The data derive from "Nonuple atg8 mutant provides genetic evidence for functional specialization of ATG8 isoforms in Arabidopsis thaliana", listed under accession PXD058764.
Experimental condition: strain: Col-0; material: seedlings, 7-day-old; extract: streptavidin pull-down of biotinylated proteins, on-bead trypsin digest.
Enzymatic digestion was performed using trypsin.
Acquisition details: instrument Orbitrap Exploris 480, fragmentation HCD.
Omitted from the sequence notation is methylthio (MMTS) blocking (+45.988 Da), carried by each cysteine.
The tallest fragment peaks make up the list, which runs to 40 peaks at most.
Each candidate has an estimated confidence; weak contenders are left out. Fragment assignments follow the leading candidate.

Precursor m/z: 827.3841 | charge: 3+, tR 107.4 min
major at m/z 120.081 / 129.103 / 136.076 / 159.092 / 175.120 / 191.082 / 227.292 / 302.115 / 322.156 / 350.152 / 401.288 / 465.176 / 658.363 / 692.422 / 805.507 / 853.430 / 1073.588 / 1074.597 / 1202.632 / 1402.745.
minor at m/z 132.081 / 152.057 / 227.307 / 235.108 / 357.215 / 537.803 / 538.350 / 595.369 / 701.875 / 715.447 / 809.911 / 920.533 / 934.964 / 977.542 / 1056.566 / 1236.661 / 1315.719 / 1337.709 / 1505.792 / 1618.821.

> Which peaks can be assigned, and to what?
y1 +R: 175.12
y3 +LL: 401.29
y4 +H: 538.35
y5 +G: 595.37
y6 +P: 692.42
y7 +L: 805.51
y8 +D: 920.53
y9 +H[Oxidation]: 1073.59
y10 +E: 1202.63
y11 +L: 1315.72
y11 2+: 658.36
y12 +S: 1402.75
y12 2+: 701.88
y14 +SE: 1618.82
y14 2+: 809.91
y15 2+ +S: 853.43
y16 2+ +Y: 934.96
b2 +YW: 350.15
b3 +D: 465.18
y9-NH3: 1056.57
a2: 322.16
WD internal: 302.12
Imm-F: 120.08
Imm-Y: 136.08
Imm-W: 159.09

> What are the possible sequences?
YWDFYSSESLEH[Oxidation]DLPGHLLR (confidence 90%)

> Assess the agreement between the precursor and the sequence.
Calculation gives m/z 827.3888, hence an error of -5.6 ppm.

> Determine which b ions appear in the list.
b2 and b3.